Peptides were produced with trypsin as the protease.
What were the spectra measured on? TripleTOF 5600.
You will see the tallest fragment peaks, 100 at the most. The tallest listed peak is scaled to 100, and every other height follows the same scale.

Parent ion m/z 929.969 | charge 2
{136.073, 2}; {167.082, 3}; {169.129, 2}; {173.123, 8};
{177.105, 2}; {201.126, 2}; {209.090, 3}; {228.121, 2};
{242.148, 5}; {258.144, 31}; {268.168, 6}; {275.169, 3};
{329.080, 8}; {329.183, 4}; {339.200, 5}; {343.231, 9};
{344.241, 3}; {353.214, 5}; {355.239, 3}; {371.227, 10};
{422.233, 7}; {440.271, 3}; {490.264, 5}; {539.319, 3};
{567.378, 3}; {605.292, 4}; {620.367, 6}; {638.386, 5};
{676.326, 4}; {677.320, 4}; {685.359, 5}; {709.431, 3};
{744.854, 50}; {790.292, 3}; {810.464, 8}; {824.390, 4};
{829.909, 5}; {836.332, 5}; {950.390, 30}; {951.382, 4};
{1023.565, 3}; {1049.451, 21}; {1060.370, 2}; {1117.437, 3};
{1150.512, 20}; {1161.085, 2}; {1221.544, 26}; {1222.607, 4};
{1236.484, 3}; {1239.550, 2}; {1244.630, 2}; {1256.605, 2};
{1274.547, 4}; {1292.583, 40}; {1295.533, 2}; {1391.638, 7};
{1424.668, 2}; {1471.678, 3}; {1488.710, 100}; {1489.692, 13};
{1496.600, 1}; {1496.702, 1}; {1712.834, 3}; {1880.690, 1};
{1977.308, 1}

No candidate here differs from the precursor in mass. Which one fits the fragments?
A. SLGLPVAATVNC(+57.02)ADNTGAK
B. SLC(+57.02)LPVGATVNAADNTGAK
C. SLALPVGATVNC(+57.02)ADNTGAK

Answer: A

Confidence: 0.99
Labelled peaks: 1488.71 y15+; 744.85 y15++; 1292.58 y13+; 258.14 b3+; 950.39 y9+; 1221.54 y12+; 1049.45 y10+; 1150.51 y11+; 371.23 b4+; 343.23 a4+; 810.46 b9+; 1391.64 y14+; 620.37 b7-H2O+; 353.21 b4-H2O+; 490.26 y5+; 638.39 b7+; 242.15 internal-VAA; 339.20 internal-PVAA; 829.91 y17++; 605.29 y6+; 676.33 y7+; 539.32 internal-PVAATV; 275.17 y3+; 709.43 b8+; 1023.57 b11+; 1471.68 y15-NH3+; 1712.83 b18+; 201.13 b2+